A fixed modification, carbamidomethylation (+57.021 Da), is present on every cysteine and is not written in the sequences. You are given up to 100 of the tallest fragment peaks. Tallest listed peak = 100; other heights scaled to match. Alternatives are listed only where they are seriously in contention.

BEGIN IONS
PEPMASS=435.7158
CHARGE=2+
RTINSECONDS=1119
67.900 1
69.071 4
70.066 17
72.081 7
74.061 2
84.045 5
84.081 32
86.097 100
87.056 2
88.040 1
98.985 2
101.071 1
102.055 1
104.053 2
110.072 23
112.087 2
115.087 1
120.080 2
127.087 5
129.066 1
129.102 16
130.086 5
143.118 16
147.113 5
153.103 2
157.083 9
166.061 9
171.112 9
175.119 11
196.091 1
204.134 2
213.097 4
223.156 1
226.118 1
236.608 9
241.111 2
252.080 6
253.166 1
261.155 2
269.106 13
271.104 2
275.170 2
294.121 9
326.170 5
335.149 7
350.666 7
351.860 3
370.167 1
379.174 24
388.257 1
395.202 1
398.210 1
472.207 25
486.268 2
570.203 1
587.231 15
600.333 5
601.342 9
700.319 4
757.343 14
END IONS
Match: IGLDHCR 0.99
Mods: only the fixed ones
Molecular formula: C35H59N13O11S
Intensity explained: 57%
Backbone bonds with an ion: 6 of 6
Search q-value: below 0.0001
Taxon: Dreissena polymorpha
Neutral mass: 869.417 Da
Ions assigned: 86.097 [immonium L/I], 88.040 [immonium D], 110.072 [immonium H], 112.087 [immonium R-NH3], 143.118 [a2], 153.103 [b2-H2O], 171.112 [b2], 175.119 [y1], 294.121 [y4 2+], 335.149 [y2], 350.666 [y5 2+], 370.167 [y6-H2O 2+], 379.174 [y6 2+], 472.207 [y3], 570.203 [y4-NH3], 587.231 [y4], 700.319 [y5], 757.343 [y6]

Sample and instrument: Material from Dreissena polymorpha was analysed. Cleaved with trypsin. Note that the instrument was Q Exactive.